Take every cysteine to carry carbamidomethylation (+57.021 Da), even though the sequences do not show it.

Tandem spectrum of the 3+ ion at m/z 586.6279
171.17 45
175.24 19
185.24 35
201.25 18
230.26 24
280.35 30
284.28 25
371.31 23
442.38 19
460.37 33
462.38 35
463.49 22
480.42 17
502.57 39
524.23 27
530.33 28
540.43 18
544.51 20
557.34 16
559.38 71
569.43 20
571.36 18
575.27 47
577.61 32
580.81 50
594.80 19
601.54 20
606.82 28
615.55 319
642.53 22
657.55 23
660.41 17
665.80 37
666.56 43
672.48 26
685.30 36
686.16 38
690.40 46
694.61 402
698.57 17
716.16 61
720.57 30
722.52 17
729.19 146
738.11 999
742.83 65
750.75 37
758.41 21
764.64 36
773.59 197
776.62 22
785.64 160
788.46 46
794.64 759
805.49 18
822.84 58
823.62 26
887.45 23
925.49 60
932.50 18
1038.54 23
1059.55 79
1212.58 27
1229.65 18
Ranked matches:
1. GILSGTPEVVDDDRER | 99%
Mods: none
Elemental formula: C72H120N22O29
Monoisotopic mass: 1756.8592 Da
Error: +1.5 ppm
Intensity explained: 65%
Backbone bonds with an ion: 9 of 15
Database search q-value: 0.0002
Measured neutral mass: 1756.862 Da
Interpreted peaks: 171.17 = b2, 284.28 = b3, 371.31 = b4, 460.37 = y3, 502.57 = y8^2+, 575.27 = y4, 615.55 = y10^2+, 665.80 = y11^2+, 690.40 = y5, 694.61 = y12^2+, 729.19 = y13-H2O^2+, 738.11 = y13^2+, 785.64 = y14-H2O^2+, 794.64 = y14^2+, 887.45 = y7-NH3, 1229.65 = y10

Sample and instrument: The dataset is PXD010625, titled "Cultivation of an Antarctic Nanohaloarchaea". Recorded for this sample: run type: fraction series; organism: Candidatus Nanohaloarchaeum antarcticus with Halorubrum lacusprofundi (enrichment co-culture); material: cells (whole cell protein extract); extract: SDS-PAGE gel slice, in-gel trypsin digest; fraction: gel slice 52-95 kDa. The protease here was trypsin. MS used: Orbitrap Fusion Lumos. Fragment tolerance: 0.5 m/z.